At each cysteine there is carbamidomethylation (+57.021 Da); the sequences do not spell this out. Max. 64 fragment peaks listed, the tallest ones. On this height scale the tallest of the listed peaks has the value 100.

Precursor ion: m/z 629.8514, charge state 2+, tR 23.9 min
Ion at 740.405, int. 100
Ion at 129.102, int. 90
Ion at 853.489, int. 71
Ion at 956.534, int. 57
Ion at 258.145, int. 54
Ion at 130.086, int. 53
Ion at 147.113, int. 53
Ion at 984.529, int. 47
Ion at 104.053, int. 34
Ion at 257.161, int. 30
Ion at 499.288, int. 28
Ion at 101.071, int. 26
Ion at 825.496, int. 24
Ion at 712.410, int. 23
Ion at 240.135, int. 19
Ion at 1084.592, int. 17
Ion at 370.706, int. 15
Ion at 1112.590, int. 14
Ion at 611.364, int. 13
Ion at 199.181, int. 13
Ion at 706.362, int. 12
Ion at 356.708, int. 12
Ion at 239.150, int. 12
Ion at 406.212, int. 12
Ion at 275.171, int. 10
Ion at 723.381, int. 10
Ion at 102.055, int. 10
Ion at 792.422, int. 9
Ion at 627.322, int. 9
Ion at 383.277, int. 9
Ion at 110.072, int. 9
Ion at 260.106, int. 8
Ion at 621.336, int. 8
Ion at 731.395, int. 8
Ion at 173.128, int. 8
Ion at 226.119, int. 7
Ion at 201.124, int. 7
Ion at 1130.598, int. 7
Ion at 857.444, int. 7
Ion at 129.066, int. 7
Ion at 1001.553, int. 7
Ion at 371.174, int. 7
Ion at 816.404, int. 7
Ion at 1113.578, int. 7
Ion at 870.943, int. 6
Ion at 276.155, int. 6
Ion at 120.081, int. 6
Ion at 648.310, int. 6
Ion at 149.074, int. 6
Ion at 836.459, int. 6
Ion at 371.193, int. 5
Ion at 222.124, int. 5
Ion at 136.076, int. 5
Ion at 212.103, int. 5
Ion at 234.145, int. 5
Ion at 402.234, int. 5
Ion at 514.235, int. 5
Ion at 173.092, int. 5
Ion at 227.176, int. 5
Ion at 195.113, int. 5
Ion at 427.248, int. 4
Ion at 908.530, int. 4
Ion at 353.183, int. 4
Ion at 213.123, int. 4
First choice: IIRNNELMQK
Probability correct: 99%
Mods: none
Theoretical neutral mass: 1257.6863 Da
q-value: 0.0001
Observed mass: 1257.688 Da
Order not shown by the fragments: none
Peak identities: 101.071: immonium Q, 102.055: immonium E, 104.053: immonium M, 129.102: y1-H2O, 130.086: y1-NH3, 147.113: y1, 199.181: a2, 227.176: b2, 257.161: y2-H2O, 258.145: y2-NH3, 260.106: int(MQ), 275.171: y2, 370.706: b6^2+, 383.277: b3, 406.212: y3, 427.248: b7^2+, 514.235: int(RNNE), 611.364: b5, 621.336: precursor-NH3^2+, 712.410: a6, 723.381: b6-NH3, 740.405: b6, 825.496: a7, 836.459: b7-NH3, 853.489: b7, 956.534: a8, 984.529: b8, 1084.592: a9, 1112.590: b9

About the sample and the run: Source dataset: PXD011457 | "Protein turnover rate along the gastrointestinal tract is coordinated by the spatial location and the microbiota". The sample under study is from Mus musculus. The study measures protein turnover and expression of intestinal epithelial cell proteins in mice by in vivo stable isotope labelling over time. Five intestinal segments are compared, and germ-free mice are compared with conventionally raised mice. The sample: fraction: SAX fraction pH 11. Protease for the digest: trypsin. Fragmentation | HCD.